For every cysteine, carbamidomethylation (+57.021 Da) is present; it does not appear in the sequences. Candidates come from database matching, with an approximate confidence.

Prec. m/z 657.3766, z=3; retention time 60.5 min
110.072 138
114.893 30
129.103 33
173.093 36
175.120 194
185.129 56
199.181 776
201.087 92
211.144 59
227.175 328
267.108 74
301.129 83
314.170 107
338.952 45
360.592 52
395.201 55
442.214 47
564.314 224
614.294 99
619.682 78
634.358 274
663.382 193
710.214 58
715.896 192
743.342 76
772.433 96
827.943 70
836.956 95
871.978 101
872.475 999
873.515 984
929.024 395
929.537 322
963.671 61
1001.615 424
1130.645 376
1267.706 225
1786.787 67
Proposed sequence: ILAQ[Deamidated]LYHEKPLVFLER, 0.99
Modifications: deamidation on Q4 | Formula: C94H148N22O24 | Mass error: +2.2 ppm | Bond coverage: 12 of 15 | Source protein: Coiled-coil domain-containing protein 97 (CCDC97, Q96F63) | Protein positions: 95-110
Peak identities:
Imm-H 110.07
int AQ[Deamidated]-CO 173.09
y1+ 175.12
int LA 185.13
a2+ 199.18
int AQ[Deamidated] 201.09
int PL 211.14
b2+ 227.18
int HE 267.11
int YH 301.13
int LAQ[Deamidated] 314.17
int HEK 395.20
y4+ 564.31
y15+++ 619.68
y10++ 634.36
y5+ 663.38
y11++ 715.90
y12++ 772.43
y13-H2O++ 827.94
y13++ 836.96
y14++ 872.48
y7+ 873.52
y15++ 929.02
y8+ 1001.62
y9+ 1130.65
y10+ 1267.71

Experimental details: Origin (species): Homo sapiens. Fragmentation = HCD.